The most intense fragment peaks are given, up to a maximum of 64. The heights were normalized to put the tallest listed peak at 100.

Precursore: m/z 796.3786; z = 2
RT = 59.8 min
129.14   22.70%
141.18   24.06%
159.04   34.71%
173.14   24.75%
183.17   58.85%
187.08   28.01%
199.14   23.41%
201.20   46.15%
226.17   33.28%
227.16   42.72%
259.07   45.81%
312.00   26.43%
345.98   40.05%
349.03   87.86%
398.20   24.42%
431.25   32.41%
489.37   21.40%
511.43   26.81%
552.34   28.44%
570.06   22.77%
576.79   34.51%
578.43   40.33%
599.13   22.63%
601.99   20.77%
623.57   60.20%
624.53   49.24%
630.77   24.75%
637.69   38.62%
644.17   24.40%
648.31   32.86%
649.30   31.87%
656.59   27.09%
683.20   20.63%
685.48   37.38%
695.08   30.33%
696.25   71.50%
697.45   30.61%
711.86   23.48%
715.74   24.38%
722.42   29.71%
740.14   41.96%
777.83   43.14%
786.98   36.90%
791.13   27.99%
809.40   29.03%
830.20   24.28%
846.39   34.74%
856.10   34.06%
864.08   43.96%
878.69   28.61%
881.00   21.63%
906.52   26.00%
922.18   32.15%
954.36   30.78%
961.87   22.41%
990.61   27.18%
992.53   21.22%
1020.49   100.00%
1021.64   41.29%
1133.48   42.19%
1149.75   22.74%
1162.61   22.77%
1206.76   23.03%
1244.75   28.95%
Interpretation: ISEEINEEWISDK (prob. 0.99)
Mods: none
Elemental formula: C69H106N16O27
Error: +0.8 ppm
Neutral mass: 1590.743 Da
Order not shown by the fragments: W9-I10, S11-K13
Peak identities: y1-H2O = 129.14, imm(W) = 159.04, a2 = 173.14, b2-H2O = 183.17, b2 = 201.20, b3-H2O = 312.00, y3 = 349.03, y5 = 648.31, y11 2+ = 696.25, y12 2+ = 740.14, y7 = 906.52, y8 = 1020.49, y8 13C = 1021.64, y9 = 1133.48

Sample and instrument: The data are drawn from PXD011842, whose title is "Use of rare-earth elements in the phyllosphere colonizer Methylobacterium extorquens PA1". The sample originates from Methylorubrum extorquens PA1. Cells lysed in 8 M urea by sonication, reduced with TCEP, alkylated with iodoacetamide, trypsin-digested, C18-desalted; nanoLC on a 50 cm EASY-Spray C18 column, Orbitrap Fusion DDA top-speed with HCD and ion-trap MS2. The protease used was trypsin. Mass spectrometer: Orbitrap Fusion. Fragmentation method: HCD. Fragment m/z values are accurate only to about 0.5.